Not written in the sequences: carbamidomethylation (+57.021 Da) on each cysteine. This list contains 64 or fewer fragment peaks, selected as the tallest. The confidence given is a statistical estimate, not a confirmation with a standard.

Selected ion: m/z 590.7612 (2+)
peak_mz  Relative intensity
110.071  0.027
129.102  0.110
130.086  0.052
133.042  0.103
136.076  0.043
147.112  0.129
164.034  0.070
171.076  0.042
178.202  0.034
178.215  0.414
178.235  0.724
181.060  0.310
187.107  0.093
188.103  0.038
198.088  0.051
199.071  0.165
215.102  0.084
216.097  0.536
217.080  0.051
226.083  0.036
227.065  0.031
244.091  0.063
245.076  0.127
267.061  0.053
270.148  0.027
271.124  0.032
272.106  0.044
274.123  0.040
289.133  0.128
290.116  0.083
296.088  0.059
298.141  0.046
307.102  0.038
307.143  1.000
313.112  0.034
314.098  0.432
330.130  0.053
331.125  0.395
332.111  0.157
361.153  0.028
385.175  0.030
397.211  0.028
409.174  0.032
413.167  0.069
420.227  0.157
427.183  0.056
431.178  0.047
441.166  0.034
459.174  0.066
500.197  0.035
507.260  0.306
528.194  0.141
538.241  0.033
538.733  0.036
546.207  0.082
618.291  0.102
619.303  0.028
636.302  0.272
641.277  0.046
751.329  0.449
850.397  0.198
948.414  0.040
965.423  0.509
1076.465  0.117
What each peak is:
147.112 y1 +K
307.143 y2 +C
420.227 y3 +I
507.260 y4 +S
636.302 y5 +E
751.329 y6 +D
850.397 y7 +V
965.423 y8 +D
216.097 b2 +SQ
331.125 b3 +D
129.102 y1-H2O
130.086 y1-NH3
289.133 y2-H2O
290.116 y2-NH3
618.291 y5-H2O
1076.465 y9-NH3
538.241 y9-H2O++
538.733 y9-NH3++
198.088 b2-H2O
199.071 b2-NH3
313.112 b3-H2O
314.098 b3-NH3
413.167 b4-NH3
528.194 b5-NH3
188.103 a2
187.107 int DV-CO
215.102 int DV
217.080 int ES
227.065 int DE-H2O
244.091 int QD
245.076 int DE
274.123 int IC
330.130 int DVD
332.111 int DES
361.153 int SIC
431.178 int VDES
459.174 int DVDE
133.042 imm. C(cam)
Interpretation: SQDVDESICK (confidence 0.99)
Modifications: only the fixed ones; Formula: C46H77N13O21S; Cleavages seen: 8 of 9; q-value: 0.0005; Measured neutral mass: 1179.508 Da; Termini: one end was not made by the enzyme; Stretches of unproven order: S1-Q2

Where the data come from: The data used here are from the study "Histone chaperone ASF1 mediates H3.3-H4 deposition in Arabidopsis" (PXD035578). Sample organism: Arabidopsis thaliana. The study asks whether the Arabidopsis histone chaperone ASF1 works with the HIRA (H3.3) or CAF-1 (H3.1) deposition pathway. Immunoprecipitation-mass spectrometry of tagged ASF1A and ASF1B from inflorescences identified interacting proteins, alongside genetic, chromatin and transcriptomic analyses of asf1 mutants. Sample conditions: strain: Col-0; method: IP-MS, 140 min gradient, Orbitrap. Proteins were cut into peptides with trypsin. Fragmentation type: HCD.